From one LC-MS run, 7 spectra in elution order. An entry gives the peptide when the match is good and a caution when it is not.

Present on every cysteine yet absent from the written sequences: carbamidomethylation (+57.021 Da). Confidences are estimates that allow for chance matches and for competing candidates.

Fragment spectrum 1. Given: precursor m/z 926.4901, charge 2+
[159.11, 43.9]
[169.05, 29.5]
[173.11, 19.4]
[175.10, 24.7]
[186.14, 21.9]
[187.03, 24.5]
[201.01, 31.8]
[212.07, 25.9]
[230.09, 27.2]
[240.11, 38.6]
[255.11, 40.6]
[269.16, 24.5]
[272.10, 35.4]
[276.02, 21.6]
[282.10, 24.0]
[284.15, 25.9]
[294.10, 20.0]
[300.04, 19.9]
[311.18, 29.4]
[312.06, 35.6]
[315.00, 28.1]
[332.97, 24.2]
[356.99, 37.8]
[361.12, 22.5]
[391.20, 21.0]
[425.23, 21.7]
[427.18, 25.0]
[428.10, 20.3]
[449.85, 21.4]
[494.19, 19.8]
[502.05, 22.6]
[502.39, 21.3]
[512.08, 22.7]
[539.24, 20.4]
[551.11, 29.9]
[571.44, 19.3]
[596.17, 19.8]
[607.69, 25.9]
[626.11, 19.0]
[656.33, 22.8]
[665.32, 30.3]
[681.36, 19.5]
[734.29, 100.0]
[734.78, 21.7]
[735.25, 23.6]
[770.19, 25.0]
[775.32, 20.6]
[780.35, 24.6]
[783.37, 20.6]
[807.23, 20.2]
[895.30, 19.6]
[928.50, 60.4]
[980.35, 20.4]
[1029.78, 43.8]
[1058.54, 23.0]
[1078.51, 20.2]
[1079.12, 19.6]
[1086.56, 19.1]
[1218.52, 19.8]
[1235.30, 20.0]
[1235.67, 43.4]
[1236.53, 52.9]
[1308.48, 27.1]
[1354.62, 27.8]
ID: ADIGFLPPLPTLDPEEK
How sure: 0.65
Assignments:
[159.11, 43.9] (a2)
[169.05, 29.5] (b2-H2O)
[173.11, 19.4] (none)
[175.10, 24.7] (none)
[186.14, 21.9] (none)
[187.03, 24.5] (b2)
[201.01, 31.8] (none)
[212.07, 25.9] (none)
[230.09, 27.2] (none)
[240.11, 38.6] (none)
[255.11, 40.6] (none)
[269.16, 24.5] (none)
[272.10, 35.4] (a3)
[276.02, 21.6] (y2)
[282.10, 24.0] (b3-H2O)
[284.15, 25.9] (none)
[294.10, 20.0] (none)
[300.04, 19.9] (b3)
[311.18, 29.4] (none)
[312.06, 35.6] (none)
[315.00, 28.1] (none)
[332.97, 24.2] (none)
[356.99, 37.8] (b4)
[361.12, 22.5] (none)
[391.20, 21.0] (none)
[425.23, 21.7] (none)
[427.18, 25.0] (none)
[428.10, 20.3] (none)
[449.85, 21.4] (none)
[494.19, 19.8] (none)
[502.05, 22.6] (y4)
[502.39, 21.3] (none)
[512.08, 22.7] (none)
[539.24, 20.4] (none)
[551.11, 29.9] (none)
[571.44, 19.3] (none)
[596.17, 19.8] (none)
[607.69, 25.9] (none)
[626.11, 19.0] (none)
[656.33, 22.8] (none)
[665.32, 30.3] (none)
[681.36, 19.5] (none)
[734.29, 100.0] (none)
[734.78, 21.7] (none)
[735.25, 23.6] (none)
[770.19, 25.0] (none)
[775.32, 20.6] (none)
[780.35, 24.6] (none)
[783.37, 20.6] (none)
[807.23, 20.2] (none)
[895.30, 19.6] (none)
[928.50, 60.4] (y8)
[980.35, 20.4] (none)
[1029.78, 43.8] (none)
[1058.54, 23.0] (none)
[1078.51, 20.2] (none)
[1079.12, 19.6] (none)
[1086.56, 19.1] (none)
[1218.52, 19.8] (none)
[1235.30, 20.0] (none)
[1235.67, 43.4] (y11)
[1236.53, 52.9] (none)
[1308.48, 27.1] (none)
[1354.62, 27.8] (none)

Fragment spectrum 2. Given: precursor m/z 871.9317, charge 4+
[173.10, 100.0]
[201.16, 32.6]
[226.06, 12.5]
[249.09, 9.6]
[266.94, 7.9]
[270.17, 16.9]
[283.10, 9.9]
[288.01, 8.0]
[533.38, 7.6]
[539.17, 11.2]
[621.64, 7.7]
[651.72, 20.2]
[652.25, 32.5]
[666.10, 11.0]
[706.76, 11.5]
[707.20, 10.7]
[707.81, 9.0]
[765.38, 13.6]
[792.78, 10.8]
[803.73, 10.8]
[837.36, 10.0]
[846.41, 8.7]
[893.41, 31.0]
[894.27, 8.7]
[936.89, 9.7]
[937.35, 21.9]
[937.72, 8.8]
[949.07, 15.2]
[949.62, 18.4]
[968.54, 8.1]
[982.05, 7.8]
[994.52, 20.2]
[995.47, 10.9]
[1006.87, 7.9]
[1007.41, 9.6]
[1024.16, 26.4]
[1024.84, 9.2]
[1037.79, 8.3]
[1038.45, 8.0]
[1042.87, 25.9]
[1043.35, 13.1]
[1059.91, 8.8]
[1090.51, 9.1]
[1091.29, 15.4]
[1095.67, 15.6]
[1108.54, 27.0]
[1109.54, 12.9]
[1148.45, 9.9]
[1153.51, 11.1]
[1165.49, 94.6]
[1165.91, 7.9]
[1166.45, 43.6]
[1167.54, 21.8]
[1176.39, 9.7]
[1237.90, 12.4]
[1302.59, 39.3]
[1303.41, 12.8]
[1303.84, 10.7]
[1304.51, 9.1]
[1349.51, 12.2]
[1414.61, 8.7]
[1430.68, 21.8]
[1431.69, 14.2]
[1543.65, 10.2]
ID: SLSAGPQFCADRPFLFFIQHGNTGAILFCGR
How sure: 0.99
Matched intensity: 59%; Stretches of unproven order: S1-L2, P6-Q7, C9-D11, R12-F17, G24-A25, F28-R31
Assignments:
[173.10, 100.0] (a2)
[201.16, 32.6] (b2)
[226.06, 12.5] (none)
[249.09, 9.6] (none)
[266.94, 7.9] (none)
[270.17, 16.9] (b3-H2O or y4^2)
[283.10, 9.9] (none)
[288.01, 8.0] (b3)
[533.38, 7.6] (none)
[539.17, 11.2] (y4)
[621.64, 7.7] (none)
[651.72, 20.2] (none)
[652.25, 32.5] (y5)
[666.10, 11.0] (none)
[706.76, 11.5] (none)
[707.20, 10.7] (none)
[707.81, 9.0] (none)
[765.38, 13.6] (y6)
[792.78, 10.8] (none)
[803.73, 10.8] (none)
[837.36, 10.0] (none)
[846.41, 8.7] (y15^2 or y22^3)
[893.41, 31.0] (y8)
[894.27, 8.7] (y8 M+1)
[936.89, 9.7] (none)
[937.35, 21.9] (none)
[937.72, 8.8] (none)
[949.07, 15.2] (y24^3)
[949.62, 18.4] (none)
[968.54, 8.1] (none)
[982.05, 7.8] (none)
[994.52, 20.2] (y9)
[995.47, 10.9] (y9 M+1)
[1006.87, 7.9] (none)
[1007.41, 9.6] (none)
[1024.16, 26.4] (y26^3)
[1024.84, 9.2] (none)
[1037.79, 8.3] (none)
[1038.45, 8.0] (none)
[1042.87, 25.9] (y27^3)
[1043.35, 13.1] (none)
[1059.91, 8.8] (none)
[1090.51, 9.1] (y10-H2O)
[1091.29, 15.4] (none)
[1095.67, 15.6] (y29^3)
[1108.54, 27.0] (y10)
[1109.54, 12.9] (y10 M+1)
[1148.45, 9.9] (none)
[1153.51, 11.1] (none)
[1165.49, 94.6] (y11)
[1165.91, 7.9] (none)
[1166.45, 43.6] (none)
[1167.54, 21.8] (none)
[1176.39, 9.7] (y20^2)
[1237.90, 12.4] (none)
[1302.59, 39.3] (y12)
[1303.41, 12.8] (y12 M+1)
[1303.84, 10.7] (none)
[1304.51, 9.1] (none)
[1349.51, 12.2] (y23^2)
[1414.61, 8.7] (none)
[1430.68, 21.8] (y13)
[1431.69, 14.2] (y13 M+1)
[1543.65, 10.2] (y14)

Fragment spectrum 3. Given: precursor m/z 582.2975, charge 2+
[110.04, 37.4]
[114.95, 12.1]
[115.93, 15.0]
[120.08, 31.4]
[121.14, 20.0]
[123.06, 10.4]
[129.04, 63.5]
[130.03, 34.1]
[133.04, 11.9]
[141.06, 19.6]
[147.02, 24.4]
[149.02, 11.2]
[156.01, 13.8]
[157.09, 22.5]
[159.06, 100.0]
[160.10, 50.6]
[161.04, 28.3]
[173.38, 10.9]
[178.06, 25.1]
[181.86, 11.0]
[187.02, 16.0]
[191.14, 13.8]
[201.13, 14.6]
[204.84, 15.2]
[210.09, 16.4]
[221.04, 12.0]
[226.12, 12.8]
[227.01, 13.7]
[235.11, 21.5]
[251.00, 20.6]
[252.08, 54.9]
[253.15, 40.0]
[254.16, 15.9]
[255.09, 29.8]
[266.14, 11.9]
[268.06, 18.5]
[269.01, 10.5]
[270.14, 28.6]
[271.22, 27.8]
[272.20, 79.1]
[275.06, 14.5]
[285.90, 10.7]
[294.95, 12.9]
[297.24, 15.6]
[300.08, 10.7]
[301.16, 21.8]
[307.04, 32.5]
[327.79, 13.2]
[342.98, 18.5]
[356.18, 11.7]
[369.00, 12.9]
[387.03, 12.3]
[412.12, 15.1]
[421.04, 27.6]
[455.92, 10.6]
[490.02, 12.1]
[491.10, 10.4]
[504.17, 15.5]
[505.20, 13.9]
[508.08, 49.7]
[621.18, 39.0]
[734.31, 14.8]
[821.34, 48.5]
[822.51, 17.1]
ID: no reliable match

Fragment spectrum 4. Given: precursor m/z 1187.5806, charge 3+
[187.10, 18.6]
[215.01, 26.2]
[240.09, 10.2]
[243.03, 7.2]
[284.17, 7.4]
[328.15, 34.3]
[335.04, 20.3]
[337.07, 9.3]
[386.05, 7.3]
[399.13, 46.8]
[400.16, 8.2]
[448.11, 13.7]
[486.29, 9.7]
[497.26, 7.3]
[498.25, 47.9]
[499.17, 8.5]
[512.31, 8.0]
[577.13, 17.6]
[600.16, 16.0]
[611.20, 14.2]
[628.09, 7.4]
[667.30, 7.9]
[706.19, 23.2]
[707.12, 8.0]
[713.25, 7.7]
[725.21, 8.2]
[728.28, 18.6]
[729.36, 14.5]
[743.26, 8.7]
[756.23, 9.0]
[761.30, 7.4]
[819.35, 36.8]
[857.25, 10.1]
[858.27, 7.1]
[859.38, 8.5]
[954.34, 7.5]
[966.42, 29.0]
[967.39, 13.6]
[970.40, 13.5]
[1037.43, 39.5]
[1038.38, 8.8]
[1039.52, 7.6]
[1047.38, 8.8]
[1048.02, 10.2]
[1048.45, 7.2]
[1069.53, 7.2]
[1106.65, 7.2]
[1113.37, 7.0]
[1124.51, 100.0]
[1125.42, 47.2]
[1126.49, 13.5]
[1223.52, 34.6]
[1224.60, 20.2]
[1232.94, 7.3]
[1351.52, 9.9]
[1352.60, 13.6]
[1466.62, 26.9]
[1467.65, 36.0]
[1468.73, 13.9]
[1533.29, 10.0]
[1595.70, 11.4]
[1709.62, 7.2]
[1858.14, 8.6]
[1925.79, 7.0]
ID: none found

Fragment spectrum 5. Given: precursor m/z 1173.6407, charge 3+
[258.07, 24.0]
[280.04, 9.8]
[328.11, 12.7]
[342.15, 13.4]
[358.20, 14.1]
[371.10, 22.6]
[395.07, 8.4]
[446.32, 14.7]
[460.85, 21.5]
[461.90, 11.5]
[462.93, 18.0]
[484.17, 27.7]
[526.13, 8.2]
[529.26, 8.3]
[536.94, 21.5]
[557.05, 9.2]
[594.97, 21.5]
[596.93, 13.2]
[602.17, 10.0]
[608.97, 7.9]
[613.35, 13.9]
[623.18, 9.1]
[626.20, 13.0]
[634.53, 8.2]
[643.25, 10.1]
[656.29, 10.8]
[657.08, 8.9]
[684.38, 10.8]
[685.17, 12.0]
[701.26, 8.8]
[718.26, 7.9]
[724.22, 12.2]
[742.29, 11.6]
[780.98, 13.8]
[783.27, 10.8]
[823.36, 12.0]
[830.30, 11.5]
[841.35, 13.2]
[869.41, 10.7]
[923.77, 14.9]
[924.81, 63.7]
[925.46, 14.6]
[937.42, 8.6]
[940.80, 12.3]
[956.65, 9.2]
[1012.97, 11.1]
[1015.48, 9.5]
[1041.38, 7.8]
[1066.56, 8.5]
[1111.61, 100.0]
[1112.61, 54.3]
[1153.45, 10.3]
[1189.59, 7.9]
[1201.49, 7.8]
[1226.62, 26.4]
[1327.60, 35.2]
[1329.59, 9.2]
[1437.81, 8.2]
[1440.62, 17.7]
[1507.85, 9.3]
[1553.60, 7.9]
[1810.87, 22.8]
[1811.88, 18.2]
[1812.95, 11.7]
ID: VLAEEVTVLEGQDVLLPCLLTDPALEVGVSLAR
How sure: 0.90
Matched intensity: 42%; Stretches of unproven order: V1-T7, L9-L16, P17-L19, P23-L25, G28-V29, S30-R33
Assignments:
[258.07, 24.0] (none)
[280.04, 9.8] (none)
[328.11, 12.7] (none)
[342.15, 13.4] (y3-NH3)
[358.20, 14.1] (none)
[371.10, 22.6] (none)
[395.07, 8.4] (b4-H2O)
[446.32, 14.7] (y4)
[460.85, 21.5] (none)
[461.90, 11.5] (none)
[462.93, 18.0] (none)
[484.17, 27.7] (none)
[526.13, 8.2] (none)
[529.26, 8.3] (none)
[536.94, 21.5] (none)
[557.05, 9.2] (none)
[594.97, 21.5] (none)
[596.93, 13.2] (none)
[602.17, 10.0] (y6)
[608.97, 7.9] (none)
[613.35, 13.9] (none)
[623.18, 9.1] (b6-H2O)
[626.20, 13.0] (none)
[634.53, 8.2] (none)
[643.25, 10.1] (none)
[656.29, 10.8] (none)
[657.08, 8.9] (none)
[684.38, 10.8] (y7-NH3)
[685.17, 12.0] (none)
[701.26, 8.8] (y7)
[718.26, 7.9] (none)
[724.22, 12.2] (b7-H2O)
[742.29, 11.6] (b7)
[780.98, 13.8] (none)
[783.27, 10.8] (none)
[823.36, 12.0] (b8-H2O)
[830.30, 11.5] (y8)
[841.35, 13.2] (b8)
[869.41, 10.7] (none)
[923.77, 14.9] (none)
[924.81, 63.7] (none)
[925.46, 14.6] (y9-H2O)
[937.42, 8.6] (none)
[940.80, 12.3] (none)
[956.65, 9.2] (none)
[1012.97, 11.1] (none)
[1015.48, 9.5] (none)
[1041.38, 7.8] (none)
[1066.56, 8.5] (none)
[1111.61, 100.0] (y11)
[1112.61, 54.3] (y11 M+1)
[1153.45, 10.3] (none)
[1189.59, 7.9] (none)
[1201.49, 7.8] (none)
[1226.62, 26.4] (y12)
[1327.60, 35.2] (y13)
[1329.59, 9.2] (none)
[1437.81, 8.2] (none)
[1440.62, 17.7] (y14)
[1507.85, 9.3] (none)
[1553.60, 7.9] (none)
[1810.87, 22.8] (y17)
[1811.88, 18.2] (y17 M+1)
[1812.95, 11.7] (none)

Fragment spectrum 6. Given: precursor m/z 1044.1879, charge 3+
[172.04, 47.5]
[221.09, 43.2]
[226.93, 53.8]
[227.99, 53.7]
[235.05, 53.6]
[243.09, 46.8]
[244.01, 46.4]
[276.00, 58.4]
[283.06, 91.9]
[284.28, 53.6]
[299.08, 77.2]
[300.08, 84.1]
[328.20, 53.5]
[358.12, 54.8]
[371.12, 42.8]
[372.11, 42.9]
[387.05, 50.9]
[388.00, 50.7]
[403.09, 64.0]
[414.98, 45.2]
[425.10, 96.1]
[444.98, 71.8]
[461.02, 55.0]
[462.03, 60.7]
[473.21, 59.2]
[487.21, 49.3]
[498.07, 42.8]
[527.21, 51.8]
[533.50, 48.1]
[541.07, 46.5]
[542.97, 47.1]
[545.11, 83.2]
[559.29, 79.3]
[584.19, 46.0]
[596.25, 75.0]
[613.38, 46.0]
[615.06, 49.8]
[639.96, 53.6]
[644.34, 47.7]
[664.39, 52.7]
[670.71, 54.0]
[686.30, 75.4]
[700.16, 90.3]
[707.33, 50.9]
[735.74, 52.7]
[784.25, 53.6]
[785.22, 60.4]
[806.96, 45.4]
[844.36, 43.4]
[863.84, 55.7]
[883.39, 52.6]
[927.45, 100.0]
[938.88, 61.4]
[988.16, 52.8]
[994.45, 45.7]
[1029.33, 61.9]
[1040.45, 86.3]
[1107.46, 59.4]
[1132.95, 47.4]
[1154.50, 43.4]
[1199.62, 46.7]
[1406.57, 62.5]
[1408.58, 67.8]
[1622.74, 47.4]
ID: no peptide assigned

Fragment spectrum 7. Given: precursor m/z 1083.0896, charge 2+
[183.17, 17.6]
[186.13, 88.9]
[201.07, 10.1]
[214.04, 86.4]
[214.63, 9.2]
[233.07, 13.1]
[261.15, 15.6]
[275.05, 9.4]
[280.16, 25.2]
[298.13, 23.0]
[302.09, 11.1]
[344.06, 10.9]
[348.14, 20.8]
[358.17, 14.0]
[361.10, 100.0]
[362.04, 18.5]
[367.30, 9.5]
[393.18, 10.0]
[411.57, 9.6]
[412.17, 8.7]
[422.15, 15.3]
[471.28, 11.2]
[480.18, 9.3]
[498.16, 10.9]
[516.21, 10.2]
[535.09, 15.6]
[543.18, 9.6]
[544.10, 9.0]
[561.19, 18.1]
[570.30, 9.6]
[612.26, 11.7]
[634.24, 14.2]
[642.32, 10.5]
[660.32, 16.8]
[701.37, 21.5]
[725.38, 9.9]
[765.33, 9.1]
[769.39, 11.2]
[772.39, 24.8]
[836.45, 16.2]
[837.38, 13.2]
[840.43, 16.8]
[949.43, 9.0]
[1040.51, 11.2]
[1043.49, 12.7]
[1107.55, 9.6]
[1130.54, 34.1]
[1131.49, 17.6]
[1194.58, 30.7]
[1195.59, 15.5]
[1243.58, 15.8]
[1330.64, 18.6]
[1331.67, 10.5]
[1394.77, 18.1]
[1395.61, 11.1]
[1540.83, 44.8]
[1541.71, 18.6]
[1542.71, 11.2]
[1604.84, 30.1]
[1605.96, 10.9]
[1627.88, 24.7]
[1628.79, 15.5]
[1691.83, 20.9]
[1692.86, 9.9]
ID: NVFISPLSISSALAMVLM(ox)GAK
How sure: 0.50
Other candidates: NVFISPLSLSSALAMVLM(ox)GAK [0.50]
The I/L forms fit the peaks equally well.
Assignments, assuming the first:
[183.17, 17.6] (none)
[186.13, 88.9] (a2)
[201.07, 10.1] (y2-NH3)
[214.04, 86.4] (b2)
[214.63, 9.2] (none)
[233.07, 13.1] (none)
[261.15, 15.6] (none)
[275.05, 9.4] (y3)
[280.16, 25.2] (none)
[298.13, 23.0] (none)
[302.09, 11.1] (none)
[344.06, 10.9] (b3-NH3)
[348.14, 20.8] (none)
[358.17, 14.0] (none)
[361.10, 100.0] (b3)
[362.04, 18.5] (b3 M+1)
[367.30, 9.5] (none)
[393.18, 10.0] (none)
[411.57, 9.6] (none)
[412.17, 8.7] (none)
[422.15, 15.3] (y4)
[471.28, 11.2] (none)
[480.18, 9.3] (none)
[498.16, 10.9] (none)
[516.21, 10.2] (none)
[535.09, 15.6] (y5)
[543.18, 9.6] (b5-H2O)
[544.10, 9.0] (none)
[561.19, 18.1] (b5)
[570.30, 9.6] (none)
[612.26, 11.7] (none)
[634.24, 14.2] (y6)
[642.32, 10.5] (none)
[660.32, 16.8] (none)
[701.37, 21.5] (none)
[725.38, 9.9] (none)
[765.33, 9.1] (y7)
[769.39, 11.2] (none)
[772.39, 24.8] (none)
[836.45, 16.2] (y8)
[837.38, 13.2] (none)
[840.43, 16.8] (b8-H2O)
[949.43, 9.0] (y9)
[1040.51, 11.2] (b10-H2O)
[1043.49, 12.7] (none)
[1107.55, 9.6] (y11)
[1130.54, 34.1] (none)
[1131.49, 17.6] (none)
[1194.58, 30.7] (y12)
[1195.59, 15.5] (y12 M+1)
[1243.58, 15.8] (none)
[1330.64, 18.6] (none)
[1331.67, 10.5] (none)
[1394.77, 18.1] (y14)
[1395.61, 11.1] (y14 M+1)
[1540.83, 44.8] (none)
[1541.71, 18.6] (none)
[1542.71, 11.2] (none)
[1604.84, 30.1] (y16)
[1605.96, 10.9] (y16 M+1)
[1627.88, 24.7] (none)
[1628.79, 15.5] (none)
[1691.83, 20.9] (y17)
[1692.86, 9.9] (y17 M+1)

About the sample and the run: Proteolysis was carried out with trypsin. Which fragmentation method? HCD. Low-resolution MS/MS; allow 0.5 m/z on fragment masses.